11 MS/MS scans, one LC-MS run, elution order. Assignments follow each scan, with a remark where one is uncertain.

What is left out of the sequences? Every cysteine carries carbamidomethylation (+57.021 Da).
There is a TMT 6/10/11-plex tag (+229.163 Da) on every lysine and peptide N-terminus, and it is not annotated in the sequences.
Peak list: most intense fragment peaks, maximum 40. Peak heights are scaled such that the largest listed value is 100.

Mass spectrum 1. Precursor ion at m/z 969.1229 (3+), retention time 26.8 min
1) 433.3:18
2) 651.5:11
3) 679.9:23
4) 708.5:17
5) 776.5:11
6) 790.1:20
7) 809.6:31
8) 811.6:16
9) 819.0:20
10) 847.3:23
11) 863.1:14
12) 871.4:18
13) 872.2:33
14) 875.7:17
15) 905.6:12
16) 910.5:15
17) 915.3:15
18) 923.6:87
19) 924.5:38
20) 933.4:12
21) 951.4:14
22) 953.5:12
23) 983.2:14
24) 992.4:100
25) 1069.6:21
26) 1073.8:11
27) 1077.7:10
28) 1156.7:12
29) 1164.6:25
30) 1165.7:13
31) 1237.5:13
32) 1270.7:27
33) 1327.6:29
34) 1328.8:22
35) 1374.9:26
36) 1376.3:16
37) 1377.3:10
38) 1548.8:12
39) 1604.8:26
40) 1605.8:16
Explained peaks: 433.3: y2 | 651.5: b12++ | 679.9: b13++ | 708.5: b14++ | 790.1: b15++ | 809.6: b7 or b16-H2O++ | 811.6: y5 | 847.3: b17++ | 871.4: y17++ | 875.7: b18++ | 905.6: b8-H2O | 915.3: y18++ | 923.6: b8 | 924.5: b8 isotope | 983.2: y20-H2O++ | 992.4: y20++ | 1069.6: y9 | 1077.7: b10 | 1156.7: y10 | 1164.6: b11 | 1165.7: b11 isotope | 1237.5: b26++ | 1270.7: y12 | 1327.6: y13 | 1328.8: y13 isotope | 1604.8: y16 | 1605.8: y16 isotope
Likeliest peptide: GSGGASYNPGSHGGYGGGSGGGSSYQGK
Confidence: 99%
Formula: C116[13C]8H183N35[15N]2O44; Precursor mass error: +1.4 ppm; Protein's organism: Homo sapiens; Termini: one end was not made by the enzyme

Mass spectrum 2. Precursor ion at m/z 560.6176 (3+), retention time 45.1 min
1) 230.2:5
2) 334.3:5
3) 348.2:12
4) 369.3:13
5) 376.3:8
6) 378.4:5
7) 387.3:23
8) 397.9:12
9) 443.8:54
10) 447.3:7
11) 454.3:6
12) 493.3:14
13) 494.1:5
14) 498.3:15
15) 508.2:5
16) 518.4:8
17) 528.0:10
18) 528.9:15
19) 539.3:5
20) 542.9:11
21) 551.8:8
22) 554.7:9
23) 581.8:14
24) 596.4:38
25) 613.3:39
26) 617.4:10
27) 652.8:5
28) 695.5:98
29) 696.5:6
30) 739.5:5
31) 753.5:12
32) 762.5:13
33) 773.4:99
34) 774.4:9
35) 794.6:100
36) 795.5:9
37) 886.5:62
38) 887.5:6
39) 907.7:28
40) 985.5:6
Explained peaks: 348.2: b5++ | 369.3: y3 | 378.4: y6-H2O++ | 387.3: y6++ | 397.9: b6++ | 443.8: y7++ | 454.3: b7++ | 493.3: y8++ | 498.3: y4 | 542.9: y9++ | 554.7: parent-H2O+++ | 596.4: b4 | 613.3: y5 | 695.5: b5 | 696.5: b5 isotope | 753.5: b12++ | 773.4: y6 | 774.4: y6 isotope | 794.6: b6 | 795.5: b6 isotope | 886.5: y7 | 887.5: y7 isotope | 907.7: b7 | 985.5: y8
Likeliest peptide: PGPDVVICDEGHR
Confidence: 99%
Formula: C68[13C]4H115N20[15N]O23S; Precursor mass error: +0.6 ppm; Protein's organism: Homo sapiens

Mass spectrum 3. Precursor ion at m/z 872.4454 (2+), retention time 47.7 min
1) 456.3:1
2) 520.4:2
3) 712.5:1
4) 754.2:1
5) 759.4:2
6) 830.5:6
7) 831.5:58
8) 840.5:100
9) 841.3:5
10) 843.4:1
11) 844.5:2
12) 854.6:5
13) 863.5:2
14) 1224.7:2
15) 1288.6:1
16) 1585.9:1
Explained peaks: 456.3: b2 | 520.4: y3 | 712.5: b4 | 843.4: b5 | 863.5: parent-H2O++ | 1224.7: b8 | 1288.6: y9
Likeliest peptide: PEQQMM[Oxidation]YAGSK
Confidence: 85%
Alternative assignments: PEQQM[Oxidation]MYAGSK [5%]
These differ only in where the modification sits.
Formula: C69[13C]8H124N16[15N]2O23S2; Precursor mass error: +1.4 ppm

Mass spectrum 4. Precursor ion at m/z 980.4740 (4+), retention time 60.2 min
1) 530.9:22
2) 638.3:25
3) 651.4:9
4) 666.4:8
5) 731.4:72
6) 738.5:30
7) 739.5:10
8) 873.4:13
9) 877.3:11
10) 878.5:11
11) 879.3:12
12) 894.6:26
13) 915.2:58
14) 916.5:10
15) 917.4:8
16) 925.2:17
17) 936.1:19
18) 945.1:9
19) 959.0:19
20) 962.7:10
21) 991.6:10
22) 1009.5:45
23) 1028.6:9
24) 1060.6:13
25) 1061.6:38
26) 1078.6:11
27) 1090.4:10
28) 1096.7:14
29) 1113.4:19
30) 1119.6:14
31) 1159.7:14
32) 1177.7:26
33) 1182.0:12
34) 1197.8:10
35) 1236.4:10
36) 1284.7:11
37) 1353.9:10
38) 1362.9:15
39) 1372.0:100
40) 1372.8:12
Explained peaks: 651.4: y4 | 738.5: y5 | 739.5: y5 isotope | 879.3: b23+++ | 894.6: y7 | 915.2: y25+++ | 991.6: b7 or y8-H2O | 1009.5: y8 | 1028.6: b28+++ | 1060.6: b8-H2O | 1061.6: b29+++ | 1078.6: b8 | 1096.7: y9 | 1159.7: b9-H2O | 1177.7: b9 | 1182.0: b20++ or b33+++ | 1197.8: y10 | 1236.4: y22++ | 1284.7: y11 | 1362.9: y25-H2O++ | 1372.0: y25++
Likeliest peptide: DDSSEDISVPSSPHTEAIQHSSVSTSN[Deamidated]GVSSTSK
Confidence: 80%

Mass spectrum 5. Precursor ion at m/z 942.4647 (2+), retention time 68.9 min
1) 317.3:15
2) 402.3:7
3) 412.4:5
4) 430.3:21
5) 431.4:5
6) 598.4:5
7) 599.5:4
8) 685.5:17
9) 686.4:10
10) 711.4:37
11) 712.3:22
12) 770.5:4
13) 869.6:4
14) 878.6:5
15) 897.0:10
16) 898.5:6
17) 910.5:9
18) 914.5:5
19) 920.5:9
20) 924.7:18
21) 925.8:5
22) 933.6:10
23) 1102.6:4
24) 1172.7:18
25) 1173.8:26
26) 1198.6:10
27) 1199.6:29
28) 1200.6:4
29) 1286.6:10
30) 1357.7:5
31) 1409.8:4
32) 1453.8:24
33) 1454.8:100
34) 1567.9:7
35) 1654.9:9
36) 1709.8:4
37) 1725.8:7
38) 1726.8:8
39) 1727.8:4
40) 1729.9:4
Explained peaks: 317.3: b1 | 402.3: a2 | 412.4: b2-H2O | 430.3: b2 | 431.4: b2 isotope | 598.4: b4 | 685.5: b5 | 686.4: b5 isotope | 711.4: y5 | 712.3: y5 isotope | 869.6: b7 | 1172.7: b10 | 1198.6: y10 | 1453.8: y13
Likeliest peptide: SLPASPSTSDFCQTR selected as M+1
Confidence: 45%
Alternative assignments: SLPASPSTSDFCQ[Deamidated]TR [40%]
The extra dalton could be deamidation or an isotope peak.
Protein's organism: Homo sapiens

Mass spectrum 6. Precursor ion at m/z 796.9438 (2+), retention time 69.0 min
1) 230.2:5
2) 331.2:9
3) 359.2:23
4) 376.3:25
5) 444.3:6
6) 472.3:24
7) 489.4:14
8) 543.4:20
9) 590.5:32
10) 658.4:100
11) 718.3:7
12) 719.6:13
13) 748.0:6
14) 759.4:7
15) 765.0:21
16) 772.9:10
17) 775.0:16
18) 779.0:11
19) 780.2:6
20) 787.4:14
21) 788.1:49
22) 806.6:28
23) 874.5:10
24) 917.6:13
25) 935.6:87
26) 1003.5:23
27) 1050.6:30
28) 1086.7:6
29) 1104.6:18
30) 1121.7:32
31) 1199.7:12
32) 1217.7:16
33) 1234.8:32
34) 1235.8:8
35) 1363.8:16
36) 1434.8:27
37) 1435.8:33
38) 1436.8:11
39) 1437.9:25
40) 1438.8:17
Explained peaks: 331.2: a1 | 359.2: b1 | 376.3: y1 | 444.3: a2 | 472.3: b2 | 489.4: y2 | 543.4: b3 | 590.5: y3 | 658.4: b4 | 719.6: y4 | 759.4: a5 | 787.4: b5 | 788.1: parent-H2O++ | 806.6: y5 | 874.5: b6 | 917.6: y6-H2O | 935.6: y6 | 1003.5: b7 | 1050.6: y7 | 1086.7: b8-H2O | 1104.6: b8 | 1121.7: y8 | 1199.7: b9-H2O | 1217.7: b9 | 1234.8: y9 | 1235.8: y9 isotope
Likeliest peptide: ELADESQ[Deamidated]TLK
Confidence: 99%
Formula: C63[13C]8H119N13[15N]2O25; Precursor mass error: +1.2 ppm; Protein's organism: Homo sapiens

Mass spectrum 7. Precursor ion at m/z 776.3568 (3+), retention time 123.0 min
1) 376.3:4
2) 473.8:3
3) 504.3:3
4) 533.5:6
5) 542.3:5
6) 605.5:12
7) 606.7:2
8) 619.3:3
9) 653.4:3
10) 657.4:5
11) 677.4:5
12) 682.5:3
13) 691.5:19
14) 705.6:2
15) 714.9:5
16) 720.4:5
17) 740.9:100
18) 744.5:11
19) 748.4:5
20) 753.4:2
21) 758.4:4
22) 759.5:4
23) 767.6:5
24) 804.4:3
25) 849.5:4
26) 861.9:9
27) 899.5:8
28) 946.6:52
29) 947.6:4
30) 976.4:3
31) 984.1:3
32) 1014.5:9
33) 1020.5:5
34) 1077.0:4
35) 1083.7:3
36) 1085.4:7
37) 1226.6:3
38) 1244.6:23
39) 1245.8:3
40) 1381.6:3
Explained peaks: 473.8: y8++ | 533.5: y9-H2O++ | 542.3: y9++ | 605.5: y5 | 606.7: y5 isotope | 653.4: b3 | 657.4: y11++ | 682.5: b9-H2O++ | 691.5: b9++ | 714.9: y12++ | 720.4: y6 | 804.4: b11++ | 849.5: y7 | 861.9: b12++ | 899.5: b5 | 946.6: y8 | 947.6: y8 isotope | 984.1: y16++ | 1014.5: b6 | 1020.5: b15++ | 1077.0: b16++ | 1083.7: y9 | 1226.6: b8-H2O | 1244.6: b8 | 1245.8: b8 isotope | 1381.6: b9
Likeliest peptide: MYEMDDTEHPEDGIFIR
Confidence: 99%
Formula: C98[13C]4H152N23[15N]O34S2; Precursor mass error: +1.6 ppm; Protein's organism: Homo sapiens; Termini: one end was not made by the enzyme

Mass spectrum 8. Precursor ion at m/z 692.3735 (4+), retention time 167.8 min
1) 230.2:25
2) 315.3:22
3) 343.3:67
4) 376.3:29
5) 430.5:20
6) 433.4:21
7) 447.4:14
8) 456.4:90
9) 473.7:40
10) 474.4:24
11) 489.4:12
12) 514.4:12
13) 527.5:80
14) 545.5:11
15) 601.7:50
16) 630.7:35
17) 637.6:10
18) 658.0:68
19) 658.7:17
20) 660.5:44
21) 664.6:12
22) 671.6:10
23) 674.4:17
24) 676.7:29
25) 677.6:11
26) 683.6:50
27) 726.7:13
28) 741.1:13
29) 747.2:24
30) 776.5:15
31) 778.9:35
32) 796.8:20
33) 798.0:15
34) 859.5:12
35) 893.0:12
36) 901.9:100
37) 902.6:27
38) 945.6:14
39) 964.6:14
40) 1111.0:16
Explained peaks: 376.3: y1 | 433.4: y2 | 514.4: b3 | 601.7: y14+++ | 630.7: y15+++ | 637.6: b10++ | 747.2: y11++ | 776.5: b5 | 796.8: y12++ | 859.5: b6-H2O | 901.9: y14++ | 964.6: b7 | 1111.0: b18++
Likeliest peptide: QGVYVTSPLVNNFTMHSDLGK selected as M+1
Confidence: 80%
Alternative assignments: QGVYVTSPLVN[Deamidated]NFTMHSDLGK [10%]; QGVYVTSPLVNN[Deamidated]FTMHSDLGK [10%]
The extra dalton could be deamidation or an isotope peak.
Protein's organism: Homo sapiens

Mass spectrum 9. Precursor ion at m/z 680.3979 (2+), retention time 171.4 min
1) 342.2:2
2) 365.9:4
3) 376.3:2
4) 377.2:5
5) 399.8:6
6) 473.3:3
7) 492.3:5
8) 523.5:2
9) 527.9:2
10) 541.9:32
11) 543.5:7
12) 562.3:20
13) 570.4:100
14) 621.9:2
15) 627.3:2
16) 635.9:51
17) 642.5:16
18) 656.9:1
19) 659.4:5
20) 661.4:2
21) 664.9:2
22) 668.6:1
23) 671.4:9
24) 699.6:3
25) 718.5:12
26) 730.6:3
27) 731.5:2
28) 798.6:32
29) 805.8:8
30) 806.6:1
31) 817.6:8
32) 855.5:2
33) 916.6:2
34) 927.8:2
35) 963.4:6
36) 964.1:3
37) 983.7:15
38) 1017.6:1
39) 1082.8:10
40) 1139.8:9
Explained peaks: 377.2: y4 | 543.5: b3 | 562.3: y6 | 642.5: b4 | 671.4: parent-H2O++ | 699.6: b5 | 718.5: y8 | 798.6: b6 | 817.6: y9 | 983.7: b8 | 1082.8: b9 | 1139.8: b10
Likeliest peptide: ITVVGVGQVGMA
Confidence: 99%
Formula: C57[13C]4H107N14[15N]O17S; Precursor mass error: +1.3 ppm; Protein's organism: Homo sapiens; Termini: one end was not made by the enzyme

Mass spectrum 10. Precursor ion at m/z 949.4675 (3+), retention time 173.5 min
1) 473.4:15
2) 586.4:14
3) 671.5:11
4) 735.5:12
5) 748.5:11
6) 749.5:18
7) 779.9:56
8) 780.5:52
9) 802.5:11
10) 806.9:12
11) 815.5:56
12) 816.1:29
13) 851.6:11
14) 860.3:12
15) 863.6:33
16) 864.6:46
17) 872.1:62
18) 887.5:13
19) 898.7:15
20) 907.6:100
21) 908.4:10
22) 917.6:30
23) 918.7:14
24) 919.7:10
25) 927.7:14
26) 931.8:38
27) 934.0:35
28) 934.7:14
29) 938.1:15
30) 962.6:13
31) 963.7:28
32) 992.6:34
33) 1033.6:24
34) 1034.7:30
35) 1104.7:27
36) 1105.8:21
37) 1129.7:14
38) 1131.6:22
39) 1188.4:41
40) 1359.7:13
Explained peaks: 473.4: y2-NH3 | 586.4: y3-NH3 | 735.5: b11-H2O++ or y12-H2O++ | 748.5: y4-H2O | 749.5: y4-NH3 | 779.9: b12++ | 802.5: b5 | 815.5: b13++ | 863.6: y5 | 872.1: b14++ | 898.7: b15-H2O++ | 907.6: b15++ | 934.0: b16-H2O++ | 962.6: y6 | 992.6: b17++ | 1033.6: y7 | 1104.7: y8 | 1105.8: y8 isotope | 1129.7: b8 | 1359.7: b10
Likeliest peptide: EPACDDPDTEQAALAAVD[Dehydrated]YINK
Confidence: 25%

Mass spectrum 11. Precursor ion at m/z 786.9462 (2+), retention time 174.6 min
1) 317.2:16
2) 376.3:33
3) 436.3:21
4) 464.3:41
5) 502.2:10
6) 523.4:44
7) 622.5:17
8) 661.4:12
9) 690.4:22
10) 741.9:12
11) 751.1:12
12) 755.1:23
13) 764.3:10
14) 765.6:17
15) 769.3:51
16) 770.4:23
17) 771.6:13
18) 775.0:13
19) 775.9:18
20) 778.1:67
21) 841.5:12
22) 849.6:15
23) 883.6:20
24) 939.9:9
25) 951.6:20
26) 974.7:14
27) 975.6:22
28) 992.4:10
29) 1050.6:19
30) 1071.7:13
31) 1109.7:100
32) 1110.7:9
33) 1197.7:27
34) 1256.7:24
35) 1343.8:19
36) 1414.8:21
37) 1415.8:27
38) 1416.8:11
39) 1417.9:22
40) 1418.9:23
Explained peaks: 317.2: b1 | 376.3: y1 | 436.3: a2 | 464.3: b2 | 523.4: y2 | 622.5: y3 | 690.4: b4 | 769.3: y4 | 770.4: y4 isotope | 778.1: parent-H2O++ | 883.6: y5 | 951.6: b6 | 1050.6: b7 | 1109.7: y7 | 1110.7: y7 isotope | 1197.7: b8 | 1256.7: y8
Likeliest peptide: SFPENFVFK
Confidence: 99%
Formula: C71[13C]8H115N13[15N]2O18; Precursor mass error: +1.6 ppm; Protein's organism: Homo sapiens; Termini: one end was not made by the enzyme

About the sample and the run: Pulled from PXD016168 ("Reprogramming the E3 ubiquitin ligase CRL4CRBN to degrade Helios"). The biological source of the sample is Homo sapiens. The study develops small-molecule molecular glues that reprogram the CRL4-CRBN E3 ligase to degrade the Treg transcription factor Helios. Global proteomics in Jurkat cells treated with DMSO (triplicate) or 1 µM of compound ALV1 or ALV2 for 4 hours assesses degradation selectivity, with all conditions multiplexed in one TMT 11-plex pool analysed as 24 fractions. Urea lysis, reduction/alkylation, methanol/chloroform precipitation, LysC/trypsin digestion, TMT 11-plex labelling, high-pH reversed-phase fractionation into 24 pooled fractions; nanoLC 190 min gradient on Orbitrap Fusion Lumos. Recorded for this sample: run type: fraction series; strain: Jurkat; material: cells; health: T-cell acute lymphoblastic leukemia cell line; time: 4 hours; tmt channels: vehicle (DMSO) x3, ALV1 1 µM, ALV2 1 µM; fraction: 20. Protease for the digest: trypsin. Mass spectrometer Orbitrap Fusion Lumos, fragmentation CID. Fragment m/z values are accurate only to about 0.5.